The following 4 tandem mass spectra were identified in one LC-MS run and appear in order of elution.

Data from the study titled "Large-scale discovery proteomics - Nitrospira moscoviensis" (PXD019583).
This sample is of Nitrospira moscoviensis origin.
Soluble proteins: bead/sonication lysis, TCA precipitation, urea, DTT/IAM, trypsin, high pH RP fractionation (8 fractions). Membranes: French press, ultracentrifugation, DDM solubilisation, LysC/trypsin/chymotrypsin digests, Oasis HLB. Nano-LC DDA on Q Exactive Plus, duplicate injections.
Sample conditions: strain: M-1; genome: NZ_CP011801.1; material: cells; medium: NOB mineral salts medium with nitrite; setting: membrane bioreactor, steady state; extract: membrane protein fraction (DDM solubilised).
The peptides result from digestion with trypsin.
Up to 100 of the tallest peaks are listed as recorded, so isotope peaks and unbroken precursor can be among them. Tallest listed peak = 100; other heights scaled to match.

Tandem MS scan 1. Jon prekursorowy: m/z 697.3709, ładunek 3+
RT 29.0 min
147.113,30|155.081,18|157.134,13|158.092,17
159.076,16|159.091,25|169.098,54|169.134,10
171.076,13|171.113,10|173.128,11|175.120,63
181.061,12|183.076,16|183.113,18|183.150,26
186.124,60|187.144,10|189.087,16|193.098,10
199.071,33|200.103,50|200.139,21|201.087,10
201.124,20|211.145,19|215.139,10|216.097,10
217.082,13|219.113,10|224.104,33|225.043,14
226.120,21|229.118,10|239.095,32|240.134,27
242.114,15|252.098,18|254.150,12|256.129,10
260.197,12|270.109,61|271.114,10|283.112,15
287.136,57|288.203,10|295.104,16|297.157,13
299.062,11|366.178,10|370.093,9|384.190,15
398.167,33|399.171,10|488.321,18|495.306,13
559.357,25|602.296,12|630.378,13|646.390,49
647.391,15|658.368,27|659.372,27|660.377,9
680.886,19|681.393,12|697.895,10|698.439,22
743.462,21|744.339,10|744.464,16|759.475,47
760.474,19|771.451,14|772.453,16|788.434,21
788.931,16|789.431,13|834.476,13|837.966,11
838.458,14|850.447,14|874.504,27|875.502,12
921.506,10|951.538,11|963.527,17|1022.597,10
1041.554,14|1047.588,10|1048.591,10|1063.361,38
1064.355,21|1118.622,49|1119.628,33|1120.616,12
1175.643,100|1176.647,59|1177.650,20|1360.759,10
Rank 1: ESAQVSGAK[Carbamidomethyl]GPFDLSASLLR (0.90)
Monoisotopic mass: 2089.0804 Da; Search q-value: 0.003; Residues the ladder does not order: E1-S2, A3-Q4, S6-A8, P11-F12, S17-L18
Fragment ions: {"158.092": "y1-17", "175.120": "y1", "189.087": "a2", "199.071": "b2-18", "216.097": "SGA internal", "217.082": "b2", "270.109": "b3-18", "271.114": "b3-18 M+1", "287.136": "SAQ internal", "288.203": "y2", "398.167": "b4-18", "399.171": "b4-18 M+1", "488.321": "y4", "559.357": "y5", "646.390": "y6", "647.391": "y6 M+1", "680.886": "y12^2", "681.393": "y12^2 M+1", "759.475": "y7", "760.474": "y7 M+1", "788.434": "y15^2", "788.931": "y15^2 M+1", "789.431": "y15^2 M+2", "837.966": "y16^2", "874.504": "y8", "875.502": "y8 M+1", "1118.622": "y10", "1119.628": "y10 M+1", "1175.643": "y11", "1176.647": "y11 M+1", "1177.650": "y11 M+2", "1360.759": "y12"}

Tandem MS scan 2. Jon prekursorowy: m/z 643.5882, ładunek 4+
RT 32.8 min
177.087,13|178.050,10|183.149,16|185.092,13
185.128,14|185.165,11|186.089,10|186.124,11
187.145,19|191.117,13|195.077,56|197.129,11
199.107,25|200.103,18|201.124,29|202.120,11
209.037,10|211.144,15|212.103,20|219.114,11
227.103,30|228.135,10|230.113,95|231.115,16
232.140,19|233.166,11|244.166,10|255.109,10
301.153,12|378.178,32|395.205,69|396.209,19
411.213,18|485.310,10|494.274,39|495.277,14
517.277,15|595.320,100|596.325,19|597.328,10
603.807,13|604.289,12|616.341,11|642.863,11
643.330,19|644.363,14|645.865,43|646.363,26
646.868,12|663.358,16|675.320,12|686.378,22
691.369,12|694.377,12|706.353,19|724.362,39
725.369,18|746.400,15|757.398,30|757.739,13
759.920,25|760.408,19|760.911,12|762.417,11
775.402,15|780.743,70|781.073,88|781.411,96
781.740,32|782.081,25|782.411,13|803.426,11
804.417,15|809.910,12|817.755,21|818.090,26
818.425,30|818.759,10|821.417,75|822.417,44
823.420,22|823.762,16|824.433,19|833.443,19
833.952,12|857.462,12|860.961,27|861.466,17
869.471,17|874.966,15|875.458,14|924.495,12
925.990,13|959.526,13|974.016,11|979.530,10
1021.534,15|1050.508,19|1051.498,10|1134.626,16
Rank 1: TQAFDRNAFLDRLSLPETVYGR with an M+2 precursor (0.99)
Monoisotopic mass: 2568.3085 Da; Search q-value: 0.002; Residues the ladder does not order: T1-Q2, F4-R6, N7-A8, L10-D11, S14-L15, G21-R22
Fragment ions: {"183.149": "LP-28 internal", "186.089": "NA internal", "191.117": "AF-28 internal", "199.107": "PE-28 internal", "200.103": "QA internal", "201.124": "LS internal", "202.120": "a2", "211.144": "LP internal", "212.103": "b2-18", "219.114": "AF internal", "227.103": "PE internal", "230.113": "b2", "231.115": "b2 M+1", "232.140": "y2", "301.153": "b3", "378.178": "y3-17", "395.205": "y3", "396.209": "y3 M+1", "411.213": "y7^2", "494.274": "y4", "495.277": "y4 M+1", "595.320": "y5", "596.325": "y5 M+1", "597.328": "y5 M+2", "645.865": "y11^2", "646.363": "y11^2 M+1", "646.868": "y11^2 M+2", "694.377": "y12-18^2", "706.353": "y6-18", "724.362": "y6", "725.369": "y6 M+1", "759.920": "y13^2", "780.743": "y20^3", "781.073": "y20^3 M+1", "781.411": "y20^3 M+2", "781.740": "y20^3 M+3", "809.910": "b14-17^2", "821.417": "y7", "822.417": "y7 M+1", "823.420": "y7 M+2", "833.443": "y14^2", "833.952": "y14^2 M+1", "874.966": "b15^2", "925.990": "y16^2", "1021.534": "y9", "1051.498": "b9", "1134.626": "y10"}

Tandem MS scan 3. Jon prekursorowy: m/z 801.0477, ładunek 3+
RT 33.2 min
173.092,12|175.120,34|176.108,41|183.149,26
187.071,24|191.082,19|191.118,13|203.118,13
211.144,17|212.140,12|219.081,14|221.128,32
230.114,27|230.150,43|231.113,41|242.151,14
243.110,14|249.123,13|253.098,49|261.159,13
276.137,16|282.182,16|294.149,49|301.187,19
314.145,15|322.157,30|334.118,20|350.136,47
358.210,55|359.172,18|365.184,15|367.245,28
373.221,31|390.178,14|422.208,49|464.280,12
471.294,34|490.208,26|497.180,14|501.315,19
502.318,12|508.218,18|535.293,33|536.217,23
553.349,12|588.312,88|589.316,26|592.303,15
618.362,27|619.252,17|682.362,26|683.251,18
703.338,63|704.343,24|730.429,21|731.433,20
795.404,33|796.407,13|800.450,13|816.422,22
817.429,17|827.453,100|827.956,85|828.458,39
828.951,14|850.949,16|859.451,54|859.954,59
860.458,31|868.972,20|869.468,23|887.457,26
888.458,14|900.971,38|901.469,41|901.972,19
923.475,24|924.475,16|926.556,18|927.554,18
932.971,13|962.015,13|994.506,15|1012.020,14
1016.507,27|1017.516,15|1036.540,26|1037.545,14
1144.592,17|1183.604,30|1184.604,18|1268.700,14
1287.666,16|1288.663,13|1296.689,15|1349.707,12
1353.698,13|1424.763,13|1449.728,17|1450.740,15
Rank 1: ADYWMPLRPESDGSLFLGAM[Oxidation]K with an M+1 precursor (0.85)
Monoisotopic mass: 2399.1290 Da; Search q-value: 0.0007; Residues the ladder does not order: A1-D2, M5-L15, M20-K21
Fragment ions: {"187.071": "b2", "230.150": "y2-64", "276.137": "y2-18", "294.149": "y2", "301.187": "y3-64", "350.136": "b3", "358.210": "y4-64", "365.184": "y3", "422.208": "y4", "471.294": "y5-64", "508.218": "a4", "535.293": "y5", "536.217": "b4", "618.362": "y6-64", "682.362": "y6", "900.971": "y17-64^2", "901.469": "y17-64^2 M+1", "901.972": "y17-64^2 M+2", "932.971": "y17^2"}

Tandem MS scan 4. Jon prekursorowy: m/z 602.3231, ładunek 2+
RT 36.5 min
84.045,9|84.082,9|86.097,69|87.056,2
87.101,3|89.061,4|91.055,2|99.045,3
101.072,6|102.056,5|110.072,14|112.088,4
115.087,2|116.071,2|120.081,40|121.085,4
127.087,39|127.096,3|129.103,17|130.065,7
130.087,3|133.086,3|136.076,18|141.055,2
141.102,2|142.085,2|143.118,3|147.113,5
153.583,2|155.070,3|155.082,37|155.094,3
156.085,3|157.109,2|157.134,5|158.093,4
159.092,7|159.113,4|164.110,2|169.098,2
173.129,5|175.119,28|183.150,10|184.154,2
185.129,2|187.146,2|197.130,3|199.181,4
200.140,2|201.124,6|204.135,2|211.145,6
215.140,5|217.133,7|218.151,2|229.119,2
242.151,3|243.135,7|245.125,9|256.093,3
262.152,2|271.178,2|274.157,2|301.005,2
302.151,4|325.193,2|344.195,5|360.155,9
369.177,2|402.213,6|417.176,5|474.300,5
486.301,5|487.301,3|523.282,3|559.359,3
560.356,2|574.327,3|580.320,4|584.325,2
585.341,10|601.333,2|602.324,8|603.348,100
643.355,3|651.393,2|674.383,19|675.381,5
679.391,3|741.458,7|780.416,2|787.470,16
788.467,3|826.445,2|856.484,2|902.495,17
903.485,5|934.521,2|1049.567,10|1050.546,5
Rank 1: GPFDLS[Formyl]ASLLR (0.85)
Monoisotopic mass: 1202.6295 Da; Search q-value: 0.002; Residues the ladder does not order: G1-P2, A7-L10
Fragment ions: {"86.097": "Imm-L/I", "87.101": "Imm-L/I M+1", "112.088": "Imm-R-17", "120.081": "Imm-F", "121.085": "Imm-F M+1", "127.087": "a2", "155.082": "b2", "156.085": "b2 M+1", "157.109": "y1-18", "158.093": "y1-17", "173.129": "SL-28 internal", "175.119": "y1", "201.124": "SL internal", "229.119": "DL internal", "271.178": "y2-17", "274.157": "a3", "302.151": "b3", "360.155": "PFD internal", "417.176": "b4", "559.359": "y5", "560.356": "y5 M+1", "602.324": "p^2", "674.383": "y6", "675.381": "y6 M+1", "787.470": "y7", "788.467": "y7 M+1", "902.495": "y8", "1049.567": "y9"}